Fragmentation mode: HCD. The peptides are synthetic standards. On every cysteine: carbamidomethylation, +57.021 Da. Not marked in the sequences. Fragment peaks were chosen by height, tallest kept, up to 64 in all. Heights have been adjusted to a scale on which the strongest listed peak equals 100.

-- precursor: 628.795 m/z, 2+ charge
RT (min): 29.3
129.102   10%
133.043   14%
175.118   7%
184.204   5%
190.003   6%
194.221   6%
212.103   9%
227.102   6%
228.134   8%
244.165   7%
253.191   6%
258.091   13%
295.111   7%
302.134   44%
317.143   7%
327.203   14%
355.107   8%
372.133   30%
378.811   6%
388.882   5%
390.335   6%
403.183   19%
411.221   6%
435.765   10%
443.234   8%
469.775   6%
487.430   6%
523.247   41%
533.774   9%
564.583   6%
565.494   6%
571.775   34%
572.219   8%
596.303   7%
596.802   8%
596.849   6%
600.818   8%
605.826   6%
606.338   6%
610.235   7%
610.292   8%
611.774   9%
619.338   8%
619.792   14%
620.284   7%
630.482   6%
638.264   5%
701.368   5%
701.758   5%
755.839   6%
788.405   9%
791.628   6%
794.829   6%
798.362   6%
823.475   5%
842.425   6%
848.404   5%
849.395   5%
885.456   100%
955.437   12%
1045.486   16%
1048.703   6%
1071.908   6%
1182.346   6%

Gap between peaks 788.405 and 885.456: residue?
gap=97.051; residue=proline (P); residue mass=97.053

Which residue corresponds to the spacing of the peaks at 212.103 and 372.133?
It works out to 160.030, which fits cysteine (C) with carbamidomethylation (residue mass 160.031).

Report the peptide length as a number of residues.
11 residues in total.

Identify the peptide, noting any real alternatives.
NPCPSAPTWAR [very high, 99%]

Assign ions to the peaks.
133.043 = Imm-C(cam) | 175.118 = y1 | 212.103 = b2 | 258.091 = internal PC | 355.107 = b3-NH3 | 372.133 = b3 | 443.234 = y8 2+ | 523.247 = y9 2+ | 571.775 = y10 2+ | 619.792 = precursor-H2O 2+ | 620.284 = precursor-NH3 2+ | 701.368 = y6 | 788.405 = y7 | 885.456 = y8 | 1045.486 = y9

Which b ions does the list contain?
b2 and b3.

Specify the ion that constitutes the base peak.
At m/z 885.456 the ion is y8, which denotes the last 8 residues (PSAPTWAR), charge 1+.

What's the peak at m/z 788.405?
The m/z 788.405 peak is y7, meaning the last 7 residues (SAPTWAR), charge 1+.